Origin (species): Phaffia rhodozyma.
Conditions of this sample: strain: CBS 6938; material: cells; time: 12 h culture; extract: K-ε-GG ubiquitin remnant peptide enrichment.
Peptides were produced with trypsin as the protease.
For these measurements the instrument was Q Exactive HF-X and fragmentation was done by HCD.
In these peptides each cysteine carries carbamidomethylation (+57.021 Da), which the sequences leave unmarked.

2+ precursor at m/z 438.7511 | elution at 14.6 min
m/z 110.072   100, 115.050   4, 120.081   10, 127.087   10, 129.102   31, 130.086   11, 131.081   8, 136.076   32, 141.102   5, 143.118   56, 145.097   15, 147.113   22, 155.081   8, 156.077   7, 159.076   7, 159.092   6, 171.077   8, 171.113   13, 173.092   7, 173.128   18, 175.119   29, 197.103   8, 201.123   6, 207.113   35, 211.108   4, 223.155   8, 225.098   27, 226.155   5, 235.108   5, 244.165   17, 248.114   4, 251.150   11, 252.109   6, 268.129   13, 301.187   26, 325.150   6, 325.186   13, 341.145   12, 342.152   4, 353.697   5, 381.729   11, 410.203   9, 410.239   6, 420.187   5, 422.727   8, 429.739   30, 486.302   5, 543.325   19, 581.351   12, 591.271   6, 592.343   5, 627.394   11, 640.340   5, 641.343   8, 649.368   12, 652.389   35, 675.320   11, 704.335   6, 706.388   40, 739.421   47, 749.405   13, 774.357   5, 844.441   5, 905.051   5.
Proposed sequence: GLYK(gg)GPK
Confidence in the match: 0.99
PTMs: a diglycine remnant of ubiquitin on K4 | Formula: C40H65N11O11 | Mass error: +1.3 ppm | Intensity explained: 30% | Cleavages seen: 6 of 6 | Protein: Histone acetyltransferase SAGA, TRRAP/TRA1 component, PI-3 kinase superfamily (A0A0F7SLU9) | Protein positions: 3794-3800 | Taxon: Phaffia rhodozyma
Labelled peaks: y1 (147.113), y2 (244.165), y3 (301.187), y4 (543.325), y5 (706.388), y5(2+) (353.697), y6(2+) (410.239), b2 (171.113), y1-H2O (129.102), y1-NH3 (130.086), y2-H2O (226.155), a2 (143.118), immonium Y (136.076)